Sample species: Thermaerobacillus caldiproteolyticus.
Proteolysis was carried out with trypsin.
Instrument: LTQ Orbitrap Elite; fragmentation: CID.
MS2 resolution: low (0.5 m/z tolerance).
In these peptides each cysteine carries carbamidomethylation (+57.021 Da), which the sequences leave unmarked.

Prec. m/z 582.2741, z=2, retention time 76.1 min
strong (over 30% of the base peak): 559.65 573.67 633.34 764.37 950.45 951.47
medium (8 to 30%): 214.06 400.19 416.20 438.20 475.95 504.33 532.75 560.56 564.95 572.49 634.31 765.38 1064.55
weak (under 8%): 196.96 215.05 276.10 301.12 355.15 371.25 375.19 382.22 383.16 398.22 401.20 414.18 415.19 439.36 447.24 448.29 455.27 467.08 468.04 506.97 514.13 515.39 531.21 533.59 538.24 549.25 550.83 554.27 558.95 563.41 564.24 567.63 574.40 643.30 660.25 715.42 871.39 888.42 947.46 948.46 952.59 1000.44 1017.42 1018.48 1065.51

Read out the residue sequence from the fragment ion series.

The precursor, m/z 582.2741 with charge state 2+, has neutral mass 1162.534 Da.

Stepping through the y ions from the C-terminus, beginning from water plus a proton (19.018):
y2 276.10: +257.08 = a gap that could be A + W, or C(+57.02) + P, or E + K/Q, or R + T
y3 375.19: +99.09 = V
y4 504.33: +129.14 = E
y5 633.34: +129.01 = E
y6 764.37: +131.03 = M
y7 950.45: +186.08 = W
y8 1064.55: +114.10 = N
Gap from the last y ion to MH+: 98.99 = V

b series (read from the N-terminus; start 1.007, a proton):
b2 214.06: +213.05 = a gap that could be G + R, or N + V
b3 400.19: +186.13 = W
b4 531.21: +131.02 = M
b5 660.25: +129.04 = E
b7 888.42: +228.17 = a gap that could be D + L/I, or E + V, or M + P, or N + N
b8 1017.42: +129.00 = E
Step from the last b ion to MH+ less water: 128.11 = K/Q

Match = VNWMEEVEK, mass (calc.) = 1162.533 Da. The masses do not tell K from Q, so that choice is not read from the ladders.

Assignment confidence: 99%
Peaks accounted for: y7 = 950.45; y6 = 764.37; parent-H2O^2 = 573.67; y7 13C = 951.47; y5 = 633.34; b2 = 214.06; b3 = 400.19; y6 13C = 765.38; y7^2 = 475.95; y4 = 504.33; y8^2 = 532.75; y5 13C = 634.31; y8 = 1064.55; y3 = 375.19; b4 = 531.21; b3 13C = 401.20; y2 = 276.10; b8 = 1017.42; b7-NH3 = 871.39; y8 13C = 1065.51; b5-NH3 = 643.30; b7 = 888.42; b3-NH3 = 383.16; b8-NH3 = 1000.44; b3-H2O = 382.22; b5 = 660.25; b8 13C = 1018.48